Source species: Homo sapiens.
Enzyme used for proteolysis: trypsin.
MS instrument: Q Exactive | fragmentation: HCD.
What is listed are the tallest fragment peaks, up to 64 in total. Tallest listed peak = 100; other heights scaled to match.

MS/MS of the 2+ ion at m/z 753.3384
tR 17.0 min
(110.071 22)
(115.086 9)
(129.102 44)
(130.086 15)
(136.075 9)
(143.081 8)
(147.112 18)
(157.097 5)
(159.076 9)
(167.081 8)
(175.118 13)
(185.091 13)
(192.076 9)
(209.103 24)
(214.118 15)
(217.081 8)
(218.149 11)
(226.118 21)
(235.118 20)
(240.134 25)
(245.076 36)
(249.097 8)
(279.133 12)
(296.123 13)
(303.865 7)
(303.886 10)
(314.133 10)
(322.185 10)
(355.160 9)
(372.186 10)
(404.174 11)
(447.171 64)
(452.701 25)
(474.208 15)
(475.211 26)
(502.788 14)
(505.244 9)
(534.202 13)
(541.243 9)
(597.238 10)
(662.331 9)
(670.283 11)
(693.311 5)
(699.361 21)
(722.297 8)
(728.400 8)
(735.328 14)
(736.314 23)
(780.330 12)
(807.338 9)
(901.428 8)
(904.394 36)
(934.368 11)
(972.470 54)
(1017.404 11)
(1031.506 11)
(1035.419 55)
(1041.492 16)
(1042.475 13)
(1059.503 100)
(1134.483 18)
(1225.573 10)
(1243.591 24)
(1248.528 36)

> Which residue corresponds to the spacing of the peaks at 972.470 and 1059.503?
Measured gap 87.033 versus residue mass 87.032: a match to serine (S).

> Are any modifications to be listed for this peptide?
No reportable modification.

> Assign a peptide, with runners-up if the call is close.
GTVNVTREDSPSED - 0.99

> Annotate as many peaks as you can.
m/z 1059.50: b10
m/z 447.17: y4
m/z 1035.42: y9
m/z 972.47: b9
m/z 1248.53: y11
m/z 245.08: y2-H2O
m/z 240.13: b3-H2O
m/z 1243.59: b12
m/z 1134.48: y10
m/z 1041.49: b10-H2O
m/z 214.12: internal VN
m/z 534.20: y5
m/z 296.12: internal PSE-H2O
m/z 185.09: internal SP
m/z 1042.48: b10-NH3
m/z 1031.51: a10
m/z 1017.40: y9-H2O
m/z 934.37: y8
m/z 1225.57: b12-H2O
m/z 372.19: b4
m/z 314.13: internal PSE
m/z 159.08: b2
m/z 355.16: b4-NH3
m/z 728.40: b7
m/z 167.08: internal SP-H2O
m/z 217.08: internal SE
m/z 157.10: internal SP-CO

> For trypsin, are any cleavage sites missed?
Missed sites: 1, after R7.

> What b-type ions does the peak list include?
b2, b4, b7, b9, b10 and b12.

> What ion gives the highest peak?
m/z 1059.503 = b10; the first 10 residues (GTVNVTREDS), charge 1+.